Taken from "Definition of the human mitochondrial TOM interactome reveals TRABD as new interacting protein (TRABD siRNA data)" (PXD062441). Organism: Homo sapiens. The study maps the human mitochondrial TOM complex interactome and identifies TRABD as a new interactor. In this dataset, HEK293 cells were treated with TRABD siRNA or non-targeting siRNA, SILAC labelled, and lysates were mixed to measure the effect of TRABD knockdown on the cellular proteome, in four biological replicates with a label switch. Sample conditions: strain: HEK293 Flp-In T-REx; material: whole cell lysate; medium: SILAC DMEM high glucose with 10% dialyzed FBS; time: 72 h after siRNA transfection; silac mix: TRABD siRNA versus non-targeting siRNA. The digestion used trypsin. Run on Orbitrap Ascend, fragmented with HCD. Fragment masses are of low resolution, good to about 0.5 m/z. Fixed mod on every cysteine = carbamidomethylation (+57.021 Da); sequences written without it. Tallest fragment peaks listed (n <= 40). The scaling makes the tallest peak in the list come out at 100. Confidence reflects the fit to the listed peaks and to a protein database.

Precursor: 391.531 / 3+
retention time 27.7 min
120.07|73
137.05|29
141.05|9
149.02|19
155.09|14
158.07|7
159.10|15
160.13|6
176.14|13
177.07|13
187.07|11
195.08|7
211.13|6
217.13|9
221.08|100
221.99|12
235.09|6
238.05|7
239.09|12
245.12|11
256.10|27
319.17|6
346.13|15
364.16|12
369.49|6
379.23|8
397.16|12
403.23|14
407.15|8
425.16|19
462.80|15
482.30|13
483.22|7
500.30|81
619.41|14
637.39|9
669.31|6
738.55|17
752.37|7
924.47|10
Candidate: TFGETHPFTK[+8.0142]
P(correct): 0.99
Formula: C48[13C]6H77N11[15N]2O16
Theoretical neutral mass: 1171.5753 Da
Intensity explained: 63%
Bond coverage: 7 of 9
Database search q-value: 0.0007
Protein's organism: Homo sapiens
Stretches of unproven order: T1-F2, G3-E4
Ion assignments: 120.07 F immonium, 137.05 y1-H2O+, 155.09 y1+, 221.08 a2+, 239.09 y2-NH3+, 256.10 y2+, 319.17 y5++, 403.23 y3+, 407.15 a4+, 462.80 y8++, 482.30 y4-H2O+, 500.30 y4+, 637.39 y5+, 738.55 y6+, 752.37 b7-H2O+, 924.47 y8+